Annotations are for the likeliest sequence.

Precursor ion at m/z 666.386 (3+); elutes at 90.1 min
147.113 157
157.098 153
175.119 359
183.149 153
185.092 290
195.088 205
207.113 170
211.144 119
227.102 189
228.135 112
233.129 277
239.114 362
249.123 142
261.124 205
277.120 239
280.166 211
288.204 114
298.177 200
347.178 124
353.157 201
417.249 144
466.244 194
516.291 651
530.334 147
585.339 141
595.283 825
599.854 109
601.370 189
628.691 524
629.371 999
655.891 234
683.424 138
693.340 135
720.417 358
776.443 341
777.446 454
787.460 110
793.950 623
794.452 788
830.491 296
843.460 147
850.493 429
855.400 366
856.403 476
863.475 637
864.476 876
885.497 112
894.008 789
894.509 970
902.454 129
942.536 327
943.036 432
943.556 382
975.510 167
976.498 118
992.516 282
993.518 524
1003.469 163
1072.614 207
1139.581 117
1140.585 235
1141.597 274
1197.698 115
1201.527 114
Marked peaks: 147.113 is y1+, 843.460 is y8+, 1197.698 is y11+, 655.891 is y12++, 720.417 is y13++, 793.950 is y14++, 850.493 is y15++, 894.008 is y16++, 942.536 is y17++, 628.691 is y17+++, 211.144 is b2+, 298.177 is b3+, 885.497 is y16-NH3++, 280.166 is b3-H2O+, 183.149 is a2+, 794.452 is y14++ isotope, 894.509 is y16++ isotope, 943.036 is y17++ isotope
Match: IPSLFEIVVRPTGQLAEK (very strong, 99%)
Molecular formula: C92H153N23O26
Calculated mass: 1996.1357 Da
Intensity explained: 34%
Cleavages seen: 9 of 17
Species: Homo sapiens
Neutral mass: 1996.136 Da

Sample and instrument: Sample source (organism): Homo sapiens. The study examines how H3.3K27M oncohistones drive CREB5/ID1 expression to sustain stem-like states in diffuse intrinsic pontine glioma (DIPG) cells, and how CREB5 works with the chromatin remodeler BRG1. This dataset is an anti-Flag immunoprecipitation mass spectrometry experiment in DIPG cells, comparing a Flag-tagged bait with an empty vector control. Proteolysis was carried out with trypsin. Instrument used: Q Exactive HF. Fragmentation used: HCD.